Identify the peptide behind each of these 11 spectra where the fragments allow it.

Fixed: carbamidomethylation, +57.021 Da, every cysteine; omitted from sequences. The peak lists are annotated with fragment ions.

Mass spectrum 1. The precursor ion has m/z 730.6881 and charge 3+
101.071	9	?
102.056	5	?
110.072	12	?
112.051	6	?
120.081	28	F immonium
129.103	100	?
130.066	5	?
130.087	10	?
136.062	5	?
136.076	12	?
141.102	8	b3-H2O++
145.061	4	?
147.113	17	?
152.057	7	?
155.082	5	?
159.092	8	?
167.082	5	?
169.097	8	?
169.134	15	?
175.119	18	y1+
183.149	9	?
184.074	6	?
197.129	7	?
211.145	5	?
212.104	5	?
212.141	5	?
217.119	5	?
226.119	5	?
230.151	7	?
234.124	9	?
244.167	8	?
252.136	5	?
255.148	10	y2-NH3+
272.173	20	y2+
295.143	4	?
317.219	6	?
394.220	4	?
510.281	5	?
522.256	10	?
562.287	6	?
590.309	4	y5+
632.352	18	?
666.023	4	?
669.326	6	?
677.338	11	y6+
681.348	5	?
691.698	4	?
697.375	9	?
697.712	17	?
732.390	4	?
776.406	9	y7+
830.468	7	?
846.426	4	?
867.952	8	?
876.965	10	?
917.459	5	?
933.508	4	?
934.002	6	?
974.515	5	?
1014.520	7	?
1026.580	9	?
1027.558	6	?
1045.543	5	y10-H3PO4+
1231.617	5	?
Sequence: KLGGGRIS[Phospho]PTS[Phospho]SIVSGFNPR (confidence 35%); alternatively KLGGGRIS[Phospho]PTSS[Phospho]IVSGFNPR (confidence 30%); alternatively KLGGGRISPT[Phospho]S[Phospho]SIVSGFNPR (confidence 10%); alternatively KLGGGRISPT[Phospho]SS[Phospho]IVSGFNPR (confidence 10%)
The fragments leave the site open.
Protein: Protein CASP (NCU04124, Q1K7M7)
Observed mass: 2189.042 Da

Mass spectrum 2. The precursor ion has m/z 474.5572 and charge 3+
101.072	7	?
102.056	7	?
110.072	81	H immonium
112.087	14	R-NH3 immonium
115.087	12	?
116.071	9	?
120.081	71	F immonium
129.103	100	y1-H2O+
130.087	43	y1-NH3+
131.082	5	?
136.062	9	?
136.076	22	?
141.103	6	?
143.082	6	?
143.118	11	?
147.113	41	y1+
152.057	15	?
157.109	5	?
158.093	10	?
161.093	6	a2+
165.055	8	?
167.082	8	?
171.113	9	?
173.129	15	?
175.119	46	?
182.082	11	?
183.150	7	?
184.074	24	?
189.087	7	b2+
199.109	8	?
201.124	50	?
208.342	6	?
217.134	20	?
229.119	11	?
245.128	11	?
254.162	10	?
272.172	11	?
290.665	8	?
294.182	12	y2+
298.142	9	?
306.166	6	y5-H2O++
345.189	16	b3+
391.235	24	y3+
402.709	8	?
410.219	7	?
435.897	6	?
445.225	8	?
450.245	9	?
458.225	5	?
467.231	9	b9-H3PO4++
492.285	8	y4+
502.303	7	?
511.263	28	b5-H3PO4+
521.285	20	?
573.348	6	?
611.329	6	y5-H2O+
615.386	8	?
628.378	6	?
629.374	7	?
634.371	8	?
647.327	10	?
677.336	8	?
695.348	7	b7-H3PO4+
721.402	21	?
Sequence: TSRPS[Phospho]PSHTPFK (confidence 60%); alternatively TSRPSPS[Phospho]HTPFK (confidence 25%); alternatively TSRPSPSHT[Phospho]PFK (confidence 10%)
The fragments leave the site open.
Protein: RNA binding protein Jsn1 (NCU06199, Q7SBC4)
Observed mass: 1420.650 Da

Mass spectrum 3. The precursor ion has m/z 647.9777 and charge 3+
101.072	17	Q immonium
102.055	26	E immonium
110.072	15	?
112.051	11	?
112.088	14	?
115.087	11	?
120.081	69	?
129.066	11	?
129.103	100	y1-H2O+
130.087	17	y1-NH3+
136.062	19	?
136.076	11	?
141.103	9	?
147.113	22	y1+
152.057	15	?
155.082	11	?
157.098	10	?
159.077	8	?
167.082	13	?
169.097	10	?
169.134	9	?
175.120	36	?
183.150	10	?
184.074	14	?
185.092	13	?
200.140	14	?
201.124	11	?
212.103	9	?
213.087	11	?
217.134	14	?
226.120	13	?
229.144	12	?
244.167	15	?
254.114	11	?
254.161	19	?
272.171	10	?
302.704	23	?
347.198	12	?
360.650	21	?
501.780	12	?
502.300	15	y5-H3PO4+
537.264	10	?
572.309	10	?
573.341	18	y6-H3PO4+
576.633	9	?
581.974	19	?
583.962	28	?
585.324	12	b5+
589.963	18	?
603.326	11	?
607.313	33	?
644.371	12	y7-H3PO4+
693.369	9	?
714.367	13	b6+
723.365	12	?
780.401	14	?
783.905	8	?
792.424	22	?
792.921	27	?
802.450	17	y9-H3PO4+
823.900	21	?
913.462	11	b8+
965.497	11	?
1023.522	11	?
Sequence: KLDEVEQAEGTAAAS[Phospho]SKK (confidence 60%); alternatively KLDEVEQAEGTAAASS[Phospho]KK (confidence 30%)
The fragments leave the site open.
Protein: Histone acetyltransferase type B catalytic subunit (hat-1, Q7RYU8)
Observed mass: 1940.911 Da

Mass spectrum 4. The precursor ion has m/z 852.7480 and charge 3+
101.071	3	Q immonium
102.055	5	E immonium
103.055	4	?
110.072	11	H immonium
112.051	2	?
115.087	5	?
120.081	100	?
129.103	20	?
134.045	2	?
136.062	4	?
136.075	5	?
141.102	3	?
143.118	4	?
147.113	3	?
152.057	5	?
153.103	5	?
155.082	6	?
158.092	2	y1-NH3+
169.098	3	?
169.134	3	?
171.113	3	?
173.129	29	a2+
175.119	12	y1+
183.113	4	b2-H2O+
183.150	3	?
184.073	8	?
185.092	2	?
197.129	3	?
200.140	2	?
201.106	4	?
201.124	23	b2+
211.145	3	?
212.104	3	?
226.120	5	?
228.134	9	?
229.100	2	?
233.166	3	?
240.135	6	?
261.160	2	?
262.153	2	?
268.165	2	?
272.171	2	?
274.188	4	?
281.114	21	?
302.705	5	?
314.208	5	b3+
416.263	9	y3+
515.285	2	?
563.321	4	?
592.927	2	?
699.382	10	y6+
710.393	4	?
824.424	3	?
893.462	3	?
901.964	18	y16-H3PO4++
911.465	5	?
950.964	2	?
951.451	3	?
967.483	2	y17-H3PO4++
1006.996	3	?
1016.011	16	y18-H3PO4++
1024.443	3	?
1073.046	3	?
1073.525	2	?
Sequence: SILNPMPSSEIHREVS[Phospho]PADQLR (confidence 85%)
Mass error: +0.7 ppm
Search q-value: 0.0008
Protein: GATA-type transcription factor sre (sre, Q1K8E7)
Observed mass: 2555.222 Da
Stretches of unproven order: S1-I2, N4-S16, P17-D19, Q20-L21

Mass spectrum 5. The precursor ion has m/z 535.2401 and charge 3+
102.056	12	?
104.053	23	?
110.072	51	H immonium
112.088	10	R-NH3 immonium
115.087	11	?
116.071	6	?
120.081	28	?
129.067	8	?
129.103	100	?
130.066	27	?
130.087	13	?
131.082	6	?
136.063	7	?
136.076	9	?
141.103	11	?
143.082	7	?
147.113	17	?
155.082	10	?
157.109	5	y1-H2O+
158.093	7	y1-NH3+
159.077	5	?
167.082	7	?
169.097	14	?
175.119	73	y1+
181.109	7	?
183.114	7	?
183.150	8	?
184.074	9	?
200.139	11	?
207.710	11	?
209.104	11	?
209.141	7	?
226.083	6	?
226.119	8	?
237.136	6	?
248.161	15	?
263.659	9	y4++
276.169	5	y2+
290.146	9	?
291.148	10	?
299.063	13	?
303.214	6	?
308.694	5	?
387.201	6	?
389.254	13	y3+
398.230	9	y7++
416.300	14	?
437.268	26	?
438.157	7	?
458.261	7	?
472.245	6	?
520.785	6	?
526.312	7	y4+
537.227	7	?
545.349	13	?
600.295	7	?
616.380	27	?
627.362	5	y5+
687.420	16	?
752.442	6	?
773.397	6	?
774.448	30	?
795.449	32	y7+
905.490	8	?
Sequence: SSS[Phospho]ACHVPATHLTR (confidence 30%); alternatively S[Phospho]SSACHVPATHLTR (confidence 30%); alternatively SS[Phospho]SACHVPATHLTR (confidence 25%)
The fragments leave the site open.
Protein: Uncharacterized protein (NCU04088, Q7RWM1)
Observed mass: 1602.698 Da

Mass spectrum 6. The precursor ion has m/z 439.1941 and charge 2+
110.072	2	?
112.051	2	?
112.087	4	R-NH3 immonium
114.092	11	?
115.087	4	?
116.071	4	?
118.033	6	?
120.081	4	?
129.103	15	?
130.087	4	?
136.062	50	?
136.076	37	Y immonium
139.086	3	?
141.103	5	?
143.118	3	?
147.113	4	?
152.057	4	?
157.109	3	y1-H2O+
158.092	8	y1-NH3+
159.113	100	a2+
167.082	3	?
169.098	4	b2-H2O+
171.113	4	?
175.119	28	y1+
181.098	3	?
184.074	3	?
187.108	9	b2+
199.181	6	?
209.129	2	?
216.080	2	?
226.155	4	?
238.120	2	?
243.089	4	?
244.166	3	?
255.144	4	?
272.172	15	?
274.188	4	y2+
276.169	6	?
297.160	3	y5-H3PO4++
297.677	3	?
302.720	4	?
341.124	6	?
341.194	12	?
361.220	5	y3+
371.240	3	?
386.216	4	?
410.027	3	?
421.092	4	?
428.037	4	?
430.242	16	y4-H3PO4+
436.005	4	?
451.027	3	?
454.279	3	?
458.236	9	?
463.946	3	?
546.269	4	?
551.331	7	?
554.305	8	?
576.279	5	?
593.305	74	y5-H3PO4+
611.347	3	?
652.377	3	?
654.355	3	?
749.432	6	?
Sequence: SVYS[Phospho]SVR (confidence 98%)
Mass error: -0.7 ppm
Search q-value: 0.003
Protein: Chitin synthase A (NCU04350, Q7RX26)
Observed mass: 876.374 Da
Stretches of unproven order: S1-V2, Y3-S4

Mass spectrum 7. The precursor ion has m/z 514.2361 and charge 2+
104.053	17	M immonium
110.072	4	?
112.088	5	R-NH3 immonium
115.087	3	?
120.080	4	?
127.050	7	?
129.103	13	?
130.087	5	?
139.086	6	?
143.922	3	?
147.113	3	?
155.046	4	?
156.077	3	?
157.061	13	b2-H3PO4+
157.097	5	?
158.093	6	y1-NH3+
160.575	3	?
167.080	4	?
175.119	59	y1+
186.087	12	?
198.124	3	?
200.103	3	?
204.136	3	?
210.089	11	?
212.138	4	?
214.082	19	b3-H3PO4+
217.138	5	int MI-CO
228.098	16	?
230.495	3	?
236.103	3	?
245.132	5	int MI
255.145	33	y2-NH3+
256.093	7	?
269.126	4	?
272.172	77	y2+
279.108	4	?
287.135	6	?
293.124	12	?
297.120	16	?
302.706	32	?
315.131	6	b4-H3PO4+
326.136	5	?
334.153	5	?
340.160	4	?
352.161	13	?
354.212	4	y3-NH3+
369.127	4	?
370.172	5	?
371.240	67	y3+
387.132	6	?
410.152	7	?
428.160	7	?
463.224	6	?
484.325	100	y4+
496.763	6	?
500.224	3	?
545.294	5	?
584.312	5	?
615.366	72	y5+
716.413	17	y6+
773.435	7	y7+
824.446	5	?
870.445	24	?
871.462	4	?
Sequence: SS[Phospho]GTMIVPR (confidence 75%); alternatively S[Phospho]SGTMIVPR (confidence 20%)
The fragments leave the site open.
Protein: BZIP transcription factor (NCU00805, Q7SCT7)
Observed mass: 1026.458 Da

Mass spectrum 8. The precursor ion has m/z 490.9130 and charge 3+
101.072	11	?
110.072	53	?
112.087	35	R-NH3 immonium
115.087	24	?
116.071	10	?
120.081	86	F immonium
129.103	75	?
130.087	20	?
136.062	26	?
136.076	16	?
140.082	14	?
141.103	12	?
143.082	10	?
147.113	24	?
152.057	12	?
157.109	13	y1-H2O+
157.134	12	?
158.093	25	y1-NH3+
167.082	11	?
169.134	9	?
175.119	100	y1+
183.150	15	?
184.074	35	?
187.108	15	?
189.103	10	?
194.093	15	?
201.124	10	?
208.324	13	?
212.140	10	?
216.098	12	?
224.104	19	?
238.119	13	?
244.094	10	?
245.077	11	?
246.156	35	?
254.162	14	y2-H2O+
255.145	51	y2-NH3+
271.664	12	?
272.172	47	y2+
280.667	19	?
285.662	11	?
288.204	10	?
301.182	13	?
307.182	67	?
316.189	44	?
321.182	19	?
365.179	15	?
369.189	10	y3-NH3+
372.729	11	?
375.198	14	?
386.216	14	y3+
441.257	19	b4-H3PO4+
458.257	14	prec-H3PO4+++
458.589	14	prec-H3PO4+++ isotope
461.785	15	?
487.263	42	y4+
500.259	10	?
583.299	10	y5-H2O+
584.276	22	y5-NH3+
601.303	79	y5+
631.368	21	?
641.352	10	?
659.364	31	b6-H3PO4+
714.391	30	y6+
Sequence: RKSS[Phospho]FAINTNPR (confidence 60%); alternatively RKS[Phospho]SFAINTNPR (confidence 40%)
The fragments leave the site open.
Protein: non-specific serine/threonine protein kinase (mus-59, Q7SCY3)
Observed mass: 1469.717 Da

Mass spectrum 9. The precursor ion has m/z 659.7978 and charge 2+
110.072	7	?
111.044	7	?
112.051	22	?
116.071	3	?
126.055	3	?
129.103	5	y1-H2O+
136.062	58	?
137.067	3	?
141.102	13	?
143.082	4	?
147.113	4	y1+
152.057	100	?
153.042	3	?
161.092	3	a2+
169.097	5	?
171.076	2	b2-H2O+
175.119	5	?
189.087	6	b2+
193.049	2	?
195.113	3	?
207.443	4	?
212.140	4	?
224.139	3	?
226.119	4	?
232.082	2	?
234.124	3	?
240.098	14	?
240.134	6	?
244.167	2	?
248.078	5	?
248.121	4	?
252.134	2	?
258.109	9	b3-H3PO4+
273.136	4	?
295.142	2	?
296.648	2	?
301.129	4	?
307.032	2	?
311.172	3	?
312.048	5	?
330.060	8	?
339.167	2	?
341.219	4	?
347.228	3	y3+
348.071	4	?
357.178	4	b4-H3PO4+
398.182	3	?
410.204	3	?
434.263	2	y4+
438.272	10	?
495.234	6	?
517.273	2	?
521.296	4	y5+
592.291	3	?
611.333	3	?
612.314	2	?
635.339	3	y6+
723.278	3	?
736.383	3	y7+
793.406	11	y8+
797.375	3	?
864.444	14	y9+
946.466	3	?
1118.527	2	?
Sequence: STS[Phospho]VAGTNSSSIK (confidence 90%); alternatively S[Phospho]TSVAGTNSSSIK (confidence 5%)
The fragments leave the site open.
Mass error: -0.2 ppm
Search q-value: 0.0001
Protein: DUF7603 domain-containing protein (NCU02049, Q7SF29)
Observed mass: 1317.581 Da
Stretches of unproven order: S1-T2, S3-V4, S11-I12

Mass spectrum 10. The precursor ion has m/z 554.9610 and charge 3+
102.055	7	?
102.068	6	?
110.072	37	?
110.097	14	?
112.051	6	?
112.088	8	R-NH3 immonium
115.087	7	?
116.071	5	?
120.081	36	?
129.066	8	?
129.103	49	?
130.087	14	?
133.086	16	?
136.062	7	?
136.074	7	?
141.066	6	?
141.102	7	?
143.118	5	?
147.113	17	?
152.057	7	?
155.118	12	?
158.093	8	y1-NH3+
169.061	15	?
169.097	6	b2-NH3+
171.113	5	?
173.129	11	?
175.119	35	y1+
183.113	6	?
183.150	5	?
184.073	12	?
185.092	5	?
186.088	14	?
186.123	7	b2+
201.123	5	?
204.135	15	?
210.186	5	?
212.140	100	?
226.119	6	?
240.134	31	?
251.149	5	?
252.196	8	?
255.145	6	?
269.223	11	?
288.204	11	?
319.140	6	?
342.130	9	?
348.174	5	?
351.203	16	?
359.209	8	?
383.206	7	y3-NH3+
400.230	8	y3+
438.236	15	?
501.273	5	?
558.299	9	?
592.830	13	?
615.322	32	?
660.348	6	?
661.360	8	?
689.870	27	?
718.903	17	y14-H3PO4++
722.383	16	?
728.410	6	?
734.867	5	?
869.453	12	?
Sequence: KGVSSRPSS[Phospho]IAIPQR (confidence 25%); alternatively KGVSS[Phospho]RPSSIAIPQR (confidence 25%); alternatively KGVSSRPS[Phospho]SIAIPQR (confidence 20%); alternatively KGVS[Phospho]SRPSSIAIPQR (confidence 20%)
The fragments leave the site open.
Protein: Anucleate primary sterigmata protein B (NCU17239, V5IMM0)
Observed mass: 1661.861 Da

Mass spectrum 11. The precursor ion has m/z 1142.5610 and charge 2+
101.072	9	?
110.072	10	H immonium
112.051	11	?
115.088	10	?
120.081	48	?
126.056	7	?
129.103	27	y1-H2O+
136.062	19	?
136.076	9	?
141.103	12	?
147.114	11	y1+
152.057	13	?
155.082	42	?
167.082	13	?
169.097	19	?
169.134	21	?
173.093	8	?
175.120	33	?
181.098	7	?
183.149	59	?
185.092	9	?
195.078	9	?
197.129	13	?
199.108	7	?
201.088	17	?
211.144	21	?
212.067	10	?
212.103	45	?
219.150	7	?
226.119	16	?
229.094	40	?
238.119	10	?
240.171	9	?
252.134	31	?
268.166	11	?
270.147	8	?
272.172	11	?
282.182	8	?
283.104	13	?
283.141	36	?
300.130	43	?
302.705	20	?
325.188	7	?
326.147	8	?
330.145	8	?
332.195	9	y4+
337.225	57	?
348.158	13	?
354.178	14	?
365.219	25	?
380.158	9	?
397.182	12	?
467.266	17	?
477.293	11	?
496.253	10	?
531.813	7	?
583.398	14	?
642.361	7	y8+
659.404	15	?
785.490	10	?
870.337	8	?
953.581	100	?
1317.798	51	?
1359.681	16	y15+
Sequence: KS[Phospho]SVTISAAPPSHNANGGPVGGAK (confidence 25%); alternatively KSS[Phospho]VTISAAPPSHNANGGPVGGAK (confidence 20%); alternatively KSSVT[Phospho]ISAAPPSHNANGGPVGGAK (confidence 5%); alternatively KSSVTIS[Phospho]AAPPSHNANGGPVGGAK (confidence 5%)
The fragments leave the site open.
Observed mass: 2283.107 Da

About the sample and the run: The sample was obtained from Neurospora crassa. Proteolysis: trypsin. Spectrometer: Q Exactive.